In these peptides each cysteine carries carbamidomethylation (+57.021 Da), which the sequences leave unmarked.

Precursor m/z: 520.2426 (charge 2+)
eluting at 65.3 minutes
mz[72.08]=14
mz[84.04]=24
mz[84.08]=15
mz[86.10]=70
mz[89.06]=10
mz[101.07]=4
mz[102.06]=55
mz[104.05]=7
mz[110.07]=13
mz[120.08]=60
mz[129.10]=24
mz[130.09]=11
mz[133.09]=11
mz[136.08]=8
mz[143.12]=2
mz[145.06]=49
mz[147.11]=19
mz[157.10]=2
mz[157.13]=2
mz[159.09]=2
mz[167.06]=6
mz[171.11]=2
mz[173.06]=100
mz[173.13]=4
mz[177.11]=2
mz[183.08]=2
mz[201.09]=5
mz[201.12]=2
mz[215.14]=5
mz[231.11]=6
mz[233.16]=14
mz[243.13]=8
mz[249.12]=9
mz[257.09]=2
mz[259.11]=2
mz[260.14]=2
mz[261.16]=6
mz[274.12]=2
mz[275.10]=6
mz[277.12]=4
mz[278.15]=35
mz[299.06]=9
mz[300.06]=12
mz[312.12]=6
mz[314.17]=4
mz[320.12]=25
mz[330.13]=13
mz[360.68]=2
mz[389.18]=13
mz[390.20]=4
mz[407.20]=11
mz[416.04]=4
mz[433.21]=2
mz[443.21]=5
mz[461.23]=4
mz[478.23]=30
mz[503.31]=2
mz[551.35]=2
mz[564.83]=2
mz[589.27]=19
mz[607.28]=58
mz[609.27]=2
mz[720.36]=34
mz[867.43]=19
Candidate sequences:
1. (+43.01)-EFIEAEMK (secure)
Elemental formula: C45H70N10O16S
Calculated mass: 1038.4692 Da
Error: +1.4 ppm
Share of listed intensity explained: 83%
Bond coverage: 7 of 7
Protein: NAD(P) transhydrogenase, mitochondrial (NNT, Q13423)
Order not fixed by the main ion series: none
Ions assigned:
mz[72.08]=14 = ?
mz[84.04]=24 = imm. E-18
mz[84.08]=15 = imm. K-17
mz[86.10]=70 = imm. L/I
mz[89.06]=10 = ?
mz[101.07]=4 = ?
mz[102.06]=55 = imm. E
mz[104.05]=7 = imm. M
mz[110.07]=13 = ?
mz[120.08]=60 = imm. F
mz[129.10]=24 = y1-18
mz[130.09]=11 = y1-17
mz[133.09]=11 = ?
mz[136.08]=8 = ?
mz[143.12]=2 = ?
mz[145.06]=49 = a1
mz[147.11]=19 = y1
mz[157.10]=2 = ?
mz[157.13]=2 = ?
mz[159.09]=2 = ?
mz[167.06]=6 = ?
mz[171.11]=2 = ?
mz[173.06]=100 = b1
mz[173.13]=4 = ?
mz[177.11]=2 = ?
mz[183.08]=2 = internal-EA-18
mz[201.09]=5 = internal-EA
mz[201.12]=2 = ?
mz[215.14]=5 = internal-IE-28
mz[231.11]=6 = ?
mz[233.16]=14 = internal-FI-28
mz[243.13]=8 = internal-IE
mz[249.12]=9 = ?
mz[257.09]=2 = ?
mz[259.11]=2 = ?
mz[260.14]=2 = y2-18
mz[261.16]=6 = internal-FI
mz[274.12]=2 = ?
mz[275.10]=6 = ?
mz[277.12]=4 = ?
mz[278.15]=35 = y2
mz[299.06]=9 = ?
mz[300.06]=12 = ?
mz[312.12]=6 = internal-EAE-18
mz[314.17]=4 = internal-IEA
mz[320.12]=25 = b2
mz[330.13]=13 = internal-EAE
mz[360.68]=2 = y6(2+)
mz[389.18]=13 = y3-18
mz[390.20]=4 = ?
mz[407.20]=11 = y3
mz[416.04]=4 = ?
mz[433.21]=2 = b3
mz[443.21]=5 = internal-IEAE
mz[461.23]=4 = ?
mz[478.23]=30 = y4
mz[503.31]=2 = ?
mz[551.35]=2 = ?
mz[564.83]=2 = ?
mz[589.27]=19 = y5-18
mz[607.28]=58 = y5
mz[609.27]=2 = ?
mz[720.36]=34 = y6
mz[867.43]=19 = y7

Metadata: Sample organism: Homo sapiens. Sample details: strain: U2OS; treatment: hydroxyurea; time: 24 h; extract: His10-SUMO-2 conjugate purification (denaturing). The proteins had been digested by trypsin. Tandem mass spectra were obtained by HCD.